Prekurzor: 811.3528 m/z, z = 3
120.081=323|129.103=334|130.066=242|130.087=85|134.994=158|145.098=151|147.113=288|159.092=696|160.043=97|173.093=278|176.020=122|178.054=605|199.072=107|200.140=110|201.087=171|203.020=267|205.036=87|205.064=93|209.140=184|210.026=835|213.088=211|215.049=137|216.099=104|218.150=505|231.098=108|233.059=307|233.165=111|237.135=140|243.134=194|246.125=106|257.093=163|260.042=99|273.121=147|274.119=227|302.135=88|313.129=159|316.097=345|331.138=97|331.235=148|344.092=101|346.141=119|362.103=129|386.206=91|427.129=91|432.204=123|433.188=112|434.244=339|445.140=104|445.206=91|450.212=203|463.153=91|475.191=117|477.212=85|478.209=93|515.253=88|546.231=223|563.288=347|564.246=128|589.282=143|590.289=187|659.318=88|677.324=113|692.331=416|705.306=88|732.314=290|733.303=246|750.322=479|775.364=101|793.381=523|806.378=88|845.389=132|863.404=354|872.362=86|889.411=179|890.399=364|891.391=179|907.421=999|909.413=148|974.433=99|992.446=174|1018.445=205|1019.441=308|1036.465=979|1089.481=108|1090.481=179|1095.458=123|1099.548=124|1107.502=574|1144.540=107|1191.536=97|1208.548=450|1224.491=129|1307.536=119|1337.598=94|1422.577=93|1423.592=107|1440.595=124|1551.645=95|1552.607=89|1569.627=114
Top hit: WSGFSGGAIECETAENTEECIAK - very high
Mods: none; Chemical formula: C102H154N26O39S2; Calculated monoisotopic mass: 2431.0308 Da; Mass error: +2.4 ppm; Share of listed intensity explained: 70%; Bonds covered: 18 of 22; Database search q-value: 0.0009; Organism: Bos taurus; Observed mass: 2431.037 Da
Annotated peaks: y1 at 147.113, y2 at 218.150, y3 at 331.235, y4 at 434.244, y5 at 563.288, y6 at 692.331, y7 at 793.381, y8 at 907.421, y9 at 1036.465, y10 at 1107.502, y11 at 1208.548, y12 at 1337.598, y13 at 1440.595, y14 at 1569.627, b2 at 274.119, b3 at 331.138, b4 at 478.209, b8 at 750.322, b9 at 863.404, b10 at 992.446, b11 at 1095.458, b12 at 1224.491, y1-18 at 129.103, y1-17 at 130.087, y2-18 at 200.140, y7-18 at 775.364, y8-18 at 889.411, y8-17 at 890.399, y8-18^2+ at 445.206, y9-18 at 1018.445, y9-17 at 1019.441, y10-18 at 1089.481, y10-17 at 1090.481, y11-17 at 1191.536, y13-18 at 1422.577, y14-18 at 1551.645, y14-17 at 1552.607, b3-18 at 313.129, b8-18 at 732.314, b9-18 at 845.389, b10-18 at 974.433, b13-18 at 1307.536, a2 at 246.125, a4 at 450.212, internal-TA-28 at 145.098, internal-TA at 173.093, internal-AE at 201.087, internal-EC-28 at 205.064, internal-ET-18 at 213.088, internal-EC-18 at 215.049, internal-NT at 216.099, internal-ET at 231.098, internal-EC at 233.059, internal-IE at 243.134, internal-SGGA at 273.121, internal-ETA at 302.135, internal-ECE-18 at 344.092, internal-IEC at 346.141, internal-ECE at 362.103, internal-ECET at 463.153, F immonium at 120.081, W immonium at 159.092, y13-18 isotope at 1423.592

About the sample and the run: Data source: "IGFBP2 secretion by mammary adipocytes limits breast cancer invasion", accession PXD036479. Biological source: Homo sapiens. Protease: trypsin. Mass spectrometer: Q Exactive HF. Fragmentation method: HCD.